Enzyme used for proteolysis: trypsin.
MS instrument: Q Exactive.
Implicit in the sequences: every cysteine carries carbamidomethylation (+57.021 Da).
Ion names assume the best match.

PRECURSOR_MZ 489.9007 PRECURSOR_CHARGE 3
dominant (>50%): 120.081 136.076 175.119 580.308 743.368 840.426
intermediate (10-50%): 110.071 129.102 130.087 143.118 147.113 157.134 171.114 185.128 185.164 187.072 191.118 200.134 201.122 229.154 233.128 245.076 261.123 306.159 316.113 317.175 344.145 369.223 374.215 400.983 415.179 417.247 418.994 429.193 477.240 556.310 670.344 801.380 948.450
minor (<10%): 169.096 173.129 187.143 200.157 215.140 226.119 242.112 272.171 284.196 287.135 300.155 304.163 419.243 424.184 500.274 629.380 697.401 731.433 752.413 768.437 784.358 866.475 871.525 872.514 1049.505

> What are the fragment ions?
y1 +R (175.119) | y2 +M (306.159) | y3 +I (419.243) | y5 +NH (670.344) | y6 +M (801.380) | y7 +F (948.450) | y8 +T (1049.505) | b2 +YP (261.123) | y6-17 (784.358) | a2 (233.128) | immonium H (110.071) | immonium F (120.081) | immonium Y (136.076)

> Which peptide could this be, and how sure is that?
1) YPGTTFMNHIMR, 99%
Likely co-fragmented peptide: IADEVVPYYLER, charge 3, m/z 489.59; its peaks: b2 (185.128) | b3 (300.155) | y2 (304.163) | y3 (417.247) | y4 (580.308) | y5 (743.368) | y6 (840.426)